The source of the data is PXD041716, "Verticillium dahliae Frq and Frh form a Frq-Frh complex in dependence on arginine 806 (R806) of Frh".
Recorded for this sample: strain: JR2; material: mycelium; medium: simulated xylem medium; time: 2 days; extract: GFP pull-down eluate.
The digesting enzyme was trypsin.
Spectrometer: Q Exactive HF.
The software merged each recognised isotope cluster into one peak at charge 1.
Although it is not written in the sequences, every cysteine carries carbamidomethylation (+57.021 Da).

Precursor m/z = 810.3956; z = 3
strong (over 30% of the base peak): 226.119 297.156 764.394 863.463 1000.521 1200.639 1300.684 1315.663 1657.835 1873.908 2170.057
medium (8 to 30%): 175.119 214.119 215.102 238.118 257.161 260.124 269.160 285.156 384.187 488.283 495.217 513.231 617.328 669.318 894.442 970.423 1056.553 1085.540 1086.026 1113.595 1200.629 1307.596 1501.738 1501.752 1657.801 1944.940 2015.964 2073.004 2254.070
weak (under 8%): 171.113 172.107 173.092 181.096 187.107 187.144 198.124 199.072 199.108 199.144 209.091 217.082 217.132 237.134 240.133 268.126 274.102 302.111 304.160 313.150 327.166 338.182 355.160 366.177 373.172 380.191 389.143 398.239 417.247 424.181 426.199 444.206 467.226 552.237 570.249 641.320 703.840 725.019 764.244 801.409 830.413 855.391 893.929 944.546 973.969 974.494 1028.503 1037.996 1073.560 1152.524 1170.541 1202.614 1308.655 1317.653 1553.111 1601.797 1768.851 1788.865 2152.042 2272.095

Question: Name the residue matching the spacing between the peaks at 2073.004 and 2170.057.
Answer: The difference is 97.053, which corresponds to proline (P), residue mass 97.053.

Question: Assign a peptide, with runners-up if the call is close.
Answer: SATPGAASEGVWDSIHVFEAIER 0.99

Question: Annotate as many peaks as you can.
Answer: y1 = 175.119; y2 = 304.160; y3 = 417.247; y4 = 488.283; y5 = 617.328; y6 = 764.394; y7 = 863.463; y8 = 1000.521; y9 = 1113.595; y10 = 1200.639; y11 = 1315.663; y12 = 1501.738; y14 = 1657.835; y16 = 1873.908; y17 = 1944.940; y19 = 2073.004; y20 = 2170.057; y20 2+ = 1085.540; b3 = 260.124; y15-H2O = 1768.851; y20-H2O = 2152.042; y21-NH3 = 2254.070; b6-H2O = 467.226; int TP-CO = 171.113; int AT = 173.092; int TP-H2O = 181.096; int SE-H2O = 199.072; int TP = 199.108; int SE = 217.082; int PGA = 226.119; int HV = 237.134; int SEG = 274.102; int PGAA = 297.156; int WD = 302.111; int ATPG = 327.166; int SIH = 338.182; int SEGV = 373.172; int PGAAS = 384.187; int WDS = 389.143; int PGAASE = 513.231

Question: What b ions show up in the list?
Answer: b3.

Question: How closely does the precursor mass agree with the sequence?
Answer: Calculation gives m/z 810.3959, hence an error of -0.4 ppm.

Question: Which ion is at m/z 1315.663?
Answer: Peak at m/z 1315.663, assigned y11: the last 11 residues (DSIHVFEAIER), charge 1+.